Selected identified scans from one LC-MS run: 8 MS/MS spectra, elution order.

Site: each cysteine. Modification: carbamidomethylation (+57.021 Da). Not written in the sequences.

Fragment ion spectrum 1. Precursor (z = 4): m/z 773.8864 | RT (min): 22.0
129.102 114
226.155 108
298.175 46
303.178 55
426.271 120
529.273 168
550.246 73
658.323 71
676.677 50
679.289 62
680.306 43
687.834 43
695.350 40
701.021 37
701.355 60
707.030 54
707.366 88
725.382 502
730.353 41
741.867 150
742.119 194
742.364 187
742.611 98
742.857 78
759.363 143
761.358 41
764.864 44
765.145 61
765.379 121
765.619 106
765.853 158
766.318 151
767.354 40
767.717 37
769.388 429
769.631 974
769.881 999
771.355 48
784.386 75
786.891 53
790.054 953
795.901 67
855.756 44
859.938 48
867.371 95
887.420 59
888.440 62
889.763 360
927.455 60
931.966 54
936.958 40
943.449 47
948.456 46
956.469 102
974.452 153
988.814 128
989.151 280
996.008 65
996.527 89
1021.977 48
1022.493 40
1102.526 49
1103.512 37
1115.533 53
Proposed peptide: KPSLPSDPQDRPGTLEGSKQSQTEPEGAR
Certainty: 0.99
Modified residues: none
Theoretical neutral mass: 3091.5170 Da
Share of listed intensity explained: 75%
Residues whose order the peaks leave open: P5-D7, P8-D10, R11-E16, G17-S18, P25-E26, G27-R29
Interpreted peaks: 226.155 [b2]; 298.175 [int(PSL)]; 303.178 [y3]; 426.271 [b4]; 529.273 [y5]; 658.323 [y6]; 676.677 [y19³⁺]; 687.834 [y13²⁺]; 707.030 [b20³⁺]; 707.366 [b7-H2O]; 725.382 [b7]; 741.867 [y28⁴⁺]; 742.119 [y28⁴⁺ iso1]; 742.364 [y28⁴⁺ iso2]; 742.611 [y28⁴⁺ iso3]; 759.363 [y7]; 769.388 [parent-H2O⁴⁺]; 769.631 [parent-NH3⁴⁺]; 769.881 [parent-NH3⁴⁺ iso1]; 790.054 [y22³⁺]; 859.938 [b16²⁺]; 887.420 [y8]; 889.763 [y25³⁺]; 927.455 [y26³⁺]; 931.966 [b18²⁺]; 956.469 [y27³⁺]; 974.452 [y9]; 988.814 [y28³⁺]; 989.151 [y28³⁺ iso1]; 996.008 [b19²⁺]

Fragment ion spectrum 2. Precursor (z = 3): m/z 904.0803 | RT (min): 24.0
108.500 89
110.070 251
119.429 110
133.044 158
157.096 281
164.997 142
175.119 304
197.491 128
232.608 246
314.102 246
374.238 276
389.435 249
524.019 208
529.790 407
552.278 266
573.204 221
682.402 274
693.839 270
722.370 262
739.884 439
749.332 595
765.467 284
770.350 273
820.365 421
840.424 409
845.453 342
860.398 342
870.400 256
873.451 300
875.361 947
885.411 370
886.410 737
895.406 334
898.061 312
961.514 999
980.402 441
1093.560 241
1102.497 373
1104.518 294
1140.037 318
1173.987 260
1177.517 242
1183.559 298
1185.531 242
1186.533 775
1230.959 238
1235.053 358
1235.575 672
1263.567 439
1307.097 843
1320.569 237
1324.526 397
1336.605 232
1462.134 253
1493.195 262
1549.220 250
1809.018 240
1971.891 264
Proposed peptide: PSGPPAGARVAPPCAGGTECAGTCAGAGR
Certainty: 0.90
Modified residues: only the fixed ones
Theoretical neutral mass: 2709.2170 Da
Share of listed intensity explained: 46%
Residues whose order the peaks leave open: P5-A6, G7-A11, P13-A15, G17-E19, G22-G28
Interpreted peaks: 133.044 [immonium C(cam)]; 157.096 [a2]; 175.119 [y1]; 529.790 [b12²⁺]; 693.839 [b15²⁺]; 722.370 [b16²⁺]; 749.332 [y8]; 820.365 [y9]; 873.451 [b10-NH3]; 875.361 [y18²⁺]; 898.061 [parent-H2O³⁺]; 961.514 [b11]; 980.402 [y10]; 1102.497 [y23²⁺]; 1177.517 [y25-H2O²⁺]; 1186.533 [y25²⁺]; 1235.053 [y26²⁺]; 1263.567 [y27²⁺]; 1307.097 [y28²⁺]; 1324.526 [y14]

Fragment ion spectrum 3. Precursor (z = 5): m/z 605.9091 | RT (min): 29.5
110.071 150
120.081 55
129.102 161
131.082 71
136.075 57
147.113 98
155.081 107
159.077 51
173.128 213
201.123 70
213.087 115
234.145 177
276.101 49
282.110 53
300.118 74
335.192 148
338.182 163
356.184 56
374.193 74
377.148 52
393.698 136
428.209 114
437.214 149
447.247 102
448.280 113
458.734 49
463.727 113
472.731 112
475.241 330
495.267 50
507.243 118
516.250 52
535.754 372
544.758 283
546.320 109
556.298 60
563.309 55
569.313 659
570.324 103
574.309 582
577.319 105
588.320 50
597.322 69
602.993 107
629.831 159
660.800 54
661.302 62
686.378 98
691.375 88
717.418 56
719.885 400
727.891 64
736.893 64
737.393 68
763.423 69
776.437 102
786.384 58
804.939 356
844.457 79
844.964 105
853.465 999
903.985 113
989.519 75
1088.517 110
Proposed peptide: SLHHVPDSASGMTPGLGHRVPESVELTSK
Certainty: 0.99
Modified residues: none
Theoretical neutral mass: 3024.5087 Da
Share of listed intensity explained: 88%
Residues whose order the peaks leave open: S1-L2, P6-D7, H18-V20, P21-E22, S23-V24
Interpreted peaks: 110.071 [immonium H]; 129.102 [y1-H2O]; 131.082 [int(SA-CO)]; 147.113 [y1]; 155.081 [int(PG)]; 159.077 [int(SA)]; 173.128 [a2]; 201.123 [b2]; 213.087 [int(PD)]; 234.145 [y2]; 276.101 [int(SGM)]; 282.110 [int(PDS-H2O)]; 300.118 [int(PDS)]; 335.192 [y3]; 338.182 [b3]; 374.193 [int(HHV)]; 377.148 [int(SGMT)]; 393.698 [b7²⁺]; 428.209 [b8-H2O²⁺]; 437.214 [b8²⁺]; 447.247 [a4]; 448.280 [y4]; 463.727 [b9-H2O²⁺]; 472.731 [b9²⁺]; 475.241 [b4]; 495.267 [y9²⁺]; 507.243 [b10-H2O²⁺]; 516.250 [b10²⁺]; 535.754 [b11-H2O²⁺]; 544.758 [b11²⁺]; 556.298 [b5-H2O]; 569.313 [y16³⁺]; 574.309 [b5]; 577.319 [y5]; 602.993 [y17³⁺]; 660.800 [b13²⁺]; 661.302 [b13²⁺ iso1]; 691.375 [y12²⁺]; 719.885 [y13²⁺]; 763.423 [y7]; 776.437 [y14²⁺]; 786.384 [b7]; 804.939 [y15²⁺]; 844.457 [y16-H2O²⁺]; 844.964 [y16-H2O²⁺ iso1]; 853.465 [y16²⁺]; 903.985 [y17²⁺]; 989.519 [y9]; 1088.517 [b11]

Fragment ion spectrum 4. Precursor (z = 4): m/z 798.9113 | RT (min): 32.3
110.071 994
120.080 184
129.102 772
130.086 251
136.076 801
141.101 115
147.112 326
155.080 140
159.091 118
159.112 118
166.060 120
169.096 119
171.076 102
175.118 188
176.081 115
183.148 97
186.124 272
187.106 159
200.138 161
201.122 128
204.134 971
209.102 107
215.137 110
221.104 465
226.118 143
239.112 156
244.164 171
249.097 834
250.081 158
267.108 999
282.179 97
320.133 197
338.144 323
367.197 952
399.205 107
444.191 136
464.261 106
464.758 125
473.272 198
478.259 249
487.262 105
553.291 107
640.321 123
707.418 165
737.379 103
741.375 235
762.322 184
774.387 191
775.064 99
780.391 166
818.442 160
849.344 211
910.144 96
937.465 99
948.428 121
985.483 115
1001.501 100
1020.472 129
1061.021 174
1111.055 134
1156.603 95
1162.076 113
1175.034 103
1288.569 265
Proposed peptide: EHAKSLGLHVNEEEQERPVGVLTSSVYGK
Certainty: 0.90
Modified residues: none
Theoretical neutral mass: 3191.6211 Da
Share of listed intensity explained: 65%
Residues whose order the peaks leave open: E1-H2, K4-H9, N11-V21, S25-V26
Interpreted peaks: 110.071 [immonium H]; 129.102 [y1-H2O]; 130.086 [y1-NH3]; 136.076 [immonium Y]; 147.112 [y1]; 186.124 [y2-H2O]; 187.106 [y2-NH3]; 200.138 [int(AK)]; 201.122 [int(SL)]; 204.134 [y2]; 209.102 [int(HA)]; 215.137 [int(LT)]; 239.112 [a2]; 249.097 [b2-H2O]; 267.108 [b2]; 320.133 [b3-H2O]; 338.144 [b3]; 367.197 [y3]; 464.261 [int(LHVN)]; 478.259 [b9-H2O²⁺]; 487.262 [b9²⁺]; 553.291 [y5]; 640.321 [y6]; 741.375 [y7]; 780.391 [b21³⁺]; 818.442 [b8-H2O]; 1061.021 [y19²⁺]

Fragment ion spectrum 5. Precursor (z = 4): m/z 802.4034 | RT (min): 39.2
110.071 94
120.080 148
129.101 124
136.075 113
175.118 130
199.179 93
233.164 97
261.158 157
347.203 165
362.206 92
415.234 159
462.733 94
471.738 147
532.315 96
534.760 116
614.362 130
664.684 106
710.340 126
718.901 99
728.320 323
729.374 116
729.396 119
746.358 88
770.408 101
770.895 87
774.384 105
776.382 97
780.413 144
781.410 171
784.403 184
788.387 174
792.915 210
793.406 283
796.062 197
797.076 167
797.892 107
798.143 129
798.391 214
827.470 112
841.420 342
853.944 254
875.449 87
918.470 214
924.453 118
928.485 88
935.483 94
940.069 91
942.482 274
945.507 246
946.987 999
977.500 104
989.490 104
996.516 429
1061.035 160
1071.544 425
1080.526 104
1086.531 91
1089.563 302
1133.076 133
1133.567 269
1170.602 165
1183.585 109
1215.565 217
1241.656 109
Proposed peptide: HENFSLLTSGEVGEFCVQVKPSVASRSNK
Certainty: 0.90
Modified residues: only the fixed ones
Theoretical neutral mass: 3205.5826 Da
Share of listed intensity explained: 52%
Residues whose order the peaks leave open: H1-L7, C16-K20, P21-S27, N28-K29
Interpreted peaks: 110.071 [immonium H]; 120.080 [immonium F]; 129.101 [y1-H2O]; 261.158 [y2]; 462.733 [b8-H2O²⁺]; 471.738 [b8²⁺]; 534.760 [b10-H2O²⁺]; 664.684 [y18³⁺]; 780.413 [y14²⁺]; 797.892 [parent-H2O⁴⁺]; 798.143 [parent-NH3⁴⁺]; 798.391 [parent-NH3⁴⁺ iso1]; 841.420 [b7]; 853.944 [y15²⁺]; 918.470 [y16²⁺]; 924.453 [b8-H2O]; 928.485 [y9-NH3]; 942.482 [b8]; 945.507 [y9]; 946.987 [y17²⁺]; 996.516 [y18²⁺]; 1061.035 [y19²⁺]; 1080.526 [y20-H2O²⁺]; 1086.531 [b10]; 1089.563 [y20²⁺]; 1133.076 [y21²⁺]; 1183.585 [y22²⁺]; 1215.565 [b11]

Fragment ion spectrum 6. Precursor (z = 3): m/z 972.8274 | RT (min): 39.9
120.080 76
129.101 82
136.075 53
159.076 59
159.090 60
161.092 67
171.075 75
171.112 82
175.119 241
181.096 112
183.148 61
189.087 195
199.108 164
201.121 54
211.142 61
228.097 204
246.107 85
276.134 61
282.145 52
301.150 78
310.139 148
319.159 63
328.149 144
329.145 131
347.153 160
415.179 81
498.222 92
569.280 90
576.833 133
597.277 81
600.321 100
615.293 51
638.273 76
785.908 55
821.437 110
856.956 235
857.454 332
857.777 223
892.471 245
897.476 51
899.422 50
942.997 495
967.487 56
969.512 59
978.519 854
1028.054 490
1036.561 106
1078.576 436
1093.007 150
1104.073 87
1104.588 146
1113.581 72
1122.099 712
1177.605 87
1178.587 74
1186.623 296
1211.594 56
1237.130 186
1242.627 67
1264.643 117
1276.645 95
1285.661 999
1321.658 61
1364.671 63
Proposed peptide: TSGTPTESTVATAAASTTEVPSRLPWAAR
Certainty: 0.99
Modified residues: none
Theoretical neutral mass: 2915.4625 Da
Share of listed intensity explained: 82%
Residues whose order the peaks leave open: T1-S2, S16-E19, V20-L24, P25-A28
Interpreted peaks: 159.076 [int(GT)]; 159.090 [immonium W]; 161.092 [a2]; 171.075 [b2-H2O]; 171.112 [int(VA)]; 175.119 [y1]; 181.096 [int(TP-H2O)]; 183.148 [int(LP-CO)]; 189.087 [b2]; 199.108 [int(TP)]; 201.121 [int(TV)]; 211.142 [int(LP)]; 228.097 [b3-H2O]; 246.107 [b3]; 301.150 [int(AAAS)]; 310.139 [int(PTE-H2O)]; 319.159 [a4]; 328.149 [int(PTE)]; 329.145 [b4-H2O]; 347.153 [b4]; 415.179 [int(PTES)]; 576.833 [y10²⁺]; 600.321 [y5]; 615.293 [int(PTESTV)]; 785.908 [y14²⁺]; 821.437 [y15²⁺]; 856.956 [y16²⁺]; 857.454 [y16²⁺ iso1]; 892.471 [y17²⁺]; 942.997 [y18²⁺]; 969.512 [y19-H2O²⁺]; 978.519 [y19²⁺]; 1028.054 [y20²⁺]; 1036.561 [y9-NH3]; 1078.576 [y21²⁺]; 1113.581 [y22-NH3²⁺]; 1122.099 [y22²⁺]; 1177.605 [y23-H2O²⁺]; 1186.623 [y23²⁺]; 1237.130 [y24²⁺]; 1276.645 [y25-H2O²⁺]; 1285.661 [y25²⁺]

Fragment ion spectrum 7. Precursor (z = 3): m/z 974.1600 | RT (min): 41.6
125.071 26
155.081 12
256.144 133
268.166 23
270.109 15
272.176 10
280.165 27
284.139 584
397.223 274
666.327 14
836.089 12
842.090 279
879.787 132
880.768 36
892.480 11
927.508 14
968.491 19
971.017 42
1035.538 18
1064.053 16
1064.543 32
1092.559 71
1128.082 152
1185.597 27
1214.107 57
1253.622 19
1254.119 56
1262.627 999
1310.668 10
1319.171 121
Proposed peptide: PWLPGDAGGESAQLLAVQAQAGTERGQGR
Certainty: 0.90
Modified residues: none
Theoretical neutral mass: 2919.4587 Da
Share of listed intensity explained: 95%
Residues whose order the peaks leave open: P1-W2, A12-R29
Interpreted peaks: 155.081 [int(PG)]; 256.144 [a2]; 268.166 [int(LPG)]; 270.109 [int(PGD)]; 284.139 [b2]; 397.223 [b3]; 666.327 [b6]; 842.090 [y26³⁺]; 879.787 [y27³⁺]; 927.508 [y18²⁺]; 968.491 [parent-NH3³⁺]; 971.017 [y19²⁺]; 1035.538 [y20²⁺]; 1064.053 [y21²⁺]; 1092.559 [y22²⁺]; 1128.082 [y23²⁺]; 1185.597 [y24²⁺]; 1214.107 [y25²⁺]; 1253.622 [y26-H2O²⁺]; 1254.119 [y26-NH3²⁺]; 1262.627 [y26²⁺]; 1310.668 [y27-NH3²⁺]; 1319.171 [y27²⁺]

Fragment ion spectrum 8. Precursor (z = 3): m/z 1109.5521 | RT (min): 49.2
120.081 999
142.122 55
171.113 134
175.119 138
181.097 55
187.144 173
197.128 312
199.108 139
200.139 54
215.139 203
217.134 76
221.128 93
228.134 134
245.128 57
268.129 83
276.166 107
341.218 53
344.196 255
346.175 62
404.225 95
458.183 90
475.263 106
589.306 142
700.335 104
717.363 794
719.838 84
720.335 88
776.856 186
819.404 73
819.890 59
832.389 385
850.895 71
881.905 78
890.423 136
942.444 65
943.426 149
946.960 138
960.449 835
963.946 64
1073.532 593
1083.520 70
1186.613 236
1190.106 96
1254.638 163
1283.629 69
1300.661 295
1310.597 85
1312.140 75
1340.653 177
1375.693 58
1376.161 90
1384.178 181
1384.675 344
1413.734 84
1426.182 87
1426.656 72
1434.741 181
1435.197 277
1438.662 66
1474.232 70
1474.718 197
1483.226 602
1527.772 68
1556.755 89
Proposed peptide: LTFPTSGDEYSRGFLQNLNLIQDQNAQTR
Certainty: 0.99
Modified residues: none
Theoretical neutral mass: 3325.6327 Da
Share of listed intensity explained: 80%
Residues whose order the peaks leave open: L1-T2, P4-T5, Y10-Q16
Interpreted peaks: 120.081 [immonium F]; 171.113 [int(PT-CO)]; 175.119 [y1]; 181.097 [int(PT-H2O)]; 187.144 [a2]; 197.128 [b2-H2O]; 199.108 [int(PT)]; 200.139 [int(NL-CO)]; 215.139 [b2]; 217.134 [int(FP-CO)]; 228.134 [int(NL)]; 245.128 [int(FP)]; 276.166 [y2]; 341.218 [int(LNL)]; 344.196 [b3-H2O]; 346.175 [int(TFP)]; 404.225 [y3]; 475.263 [y4]; 589.306 [y5]; 700.335 [y6-NH3]; 717.363 [y6]; 832.389 [y7]; 942.444 [y8-H2O]; 943.426 [y8-NH3]; 960.449 [y8]; 1073.532 [y9]; 1186.613 [y10]; 1190.106 [y20²⁺]; 1254.638 [y21²⁺]; 1283.629 [y11-NH3]; 1300.661 [y11]; 1312.140 [y22²⁺]; 1340.653 [y23²⁺]; 1384.178 [y24²⁺]; 1384.675 [y24²⁺ iso1]; 1413.734 [y12]; 1426.182 [y25-NH3²⁺]; 1474.232 [y26-H2O²⁺]; 1474.718 [y26-NH3²⁺]; 1483.226 [y26²⁺]; 1527.772 [y13]; 1556.755 [y27²⁺]

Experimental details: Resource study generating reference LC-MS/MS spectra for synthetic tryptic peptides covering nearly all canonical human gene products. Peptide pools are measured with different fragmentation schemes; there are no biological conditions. Experimental condition: run type: standard. MS2 fragmentation method: HCD. Material: synthetic peptides.